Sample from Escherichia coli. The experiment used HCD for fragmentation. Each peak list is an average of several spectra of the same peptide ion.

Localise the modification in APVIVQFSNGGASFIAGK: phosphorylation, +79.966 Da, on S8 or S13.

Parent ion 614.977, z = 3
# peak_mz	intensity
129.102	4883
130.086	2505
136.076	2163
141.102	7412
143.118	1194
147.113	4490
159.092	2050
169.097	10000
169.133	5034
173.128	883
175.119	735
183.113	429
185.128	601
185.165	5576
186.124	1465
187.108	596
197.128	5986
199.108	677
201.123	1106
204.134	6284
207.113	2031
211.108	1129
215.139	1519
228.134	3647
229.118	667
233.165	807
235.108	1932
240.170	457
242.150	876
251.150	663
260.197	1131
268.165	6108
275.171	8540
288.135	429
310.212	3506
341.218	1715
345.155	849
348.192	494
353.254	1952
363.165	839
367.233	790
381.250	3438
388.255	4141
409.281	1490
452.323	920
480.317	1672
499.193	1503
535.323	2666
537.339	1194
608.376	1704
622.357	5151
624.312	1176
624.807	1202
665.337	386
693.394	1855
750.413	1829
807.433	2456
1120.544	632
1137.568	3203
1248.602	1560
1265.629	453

S8, not S13, is consistent with y6 at 622.357, y7 at 693.394 and y9 at 807.433. Modified at S8: APVIVQFS[Phospho]NGGASFIAGK.

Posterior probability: 99%
Fragment assignments: 147.113 -> y1, 204.134 -> y2, 275.171 -> y3, 388.255 -> y4, 535.323 -> y5, 622.357 -> y6, 693.394 -> y7, 750.413 -> y8, 807.433 -> y9, 169.097 -> b2, 268.165 -> b3, 381.250 -> b4, 480.317 -> b5, 608.376 -> b6, 129.102 -> y1-H2O, 130.086 -> y1-NH3, 186.124 -> y2-H2O, 187.108 -> y2-NH3, 1137.568 -> y12-H3PO4, 1265.629 -> y13-H3PO4, 141.102 -> a2, 240.170 -> a3, 353.254 -> a4, 452.323 -> a5, 169.133 -> internal PV-CO, 185.128 -> internal IA, 197.128 -> internal PV, 207.113 -> internal SF-CO, 228.134 -> internal VQ, 235.108 -> internal SF, 242.150 -> internal IAG, 310.212 -> internal PVI, 341.218 -> internal IVQ, 348.192 -> internal SFI, 363.165 -> internal GASF, 409.281 -> internal PVIV, 537.339 -> internal PVIVQ